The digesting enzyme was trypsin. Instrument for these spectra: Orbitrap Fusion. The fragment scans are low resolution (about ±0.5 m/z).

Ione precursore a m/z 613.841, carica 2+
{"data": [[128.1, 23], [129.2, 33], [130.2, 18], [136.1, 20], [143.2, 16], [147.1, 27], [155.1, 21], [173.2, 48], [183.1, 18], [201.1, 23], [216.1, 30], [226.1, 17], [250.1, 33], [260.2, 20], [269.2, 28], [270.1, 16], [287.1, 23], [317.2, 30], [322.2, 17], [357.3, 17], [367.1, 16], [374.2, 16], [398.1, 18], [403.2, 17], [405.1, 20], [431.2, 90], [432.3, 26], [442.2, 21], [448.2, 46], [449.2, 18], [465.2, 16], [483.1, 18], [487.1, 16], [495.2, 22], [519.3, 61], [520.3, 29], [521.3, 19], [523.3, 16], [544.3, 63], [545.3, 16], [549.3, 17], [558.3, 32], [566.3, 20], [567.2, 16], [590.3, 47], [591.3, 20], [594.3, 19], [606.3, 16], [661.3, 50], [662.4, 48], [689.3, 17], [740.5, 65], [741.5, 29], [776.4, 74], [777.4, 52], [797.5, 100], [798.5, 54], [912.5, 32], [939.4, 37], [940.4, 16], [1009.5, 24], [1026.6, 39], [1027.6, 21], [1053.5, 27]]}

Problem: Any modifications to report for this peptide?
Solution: Negative.

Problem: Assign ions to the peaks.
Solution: 147.1 [y1+] | 260.2 [y2+] | 374.2 [y3+] | 431.2 [y4+] | 544.3 [y5+] | 322.2 [y6++] | 740.5 [y7+] | 797.5 [y8+] | 912.5 [y9+] | 1026.6 [y10+] | 201.1 [b2+] | 487.1 [b5+] | 129.2 [y1-H2O+] | 1009.5 [y10-NH3+] | 183.1 [b2-H2O+] | 566.3 [b6-H2O+] | 173.2 [a2+] | 287.1 [a3+] | 432.3 [y4+ iso1] | 545.3 [y5+ iso1] | 741.5 [y7+ iso1] | 798.5 [y8+ iso1] | 1027.6 [y10+ iso1]

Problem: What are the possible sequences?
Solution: VTNDGPVLGNIK [99%]

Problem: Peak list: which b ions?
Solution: b2 and b5.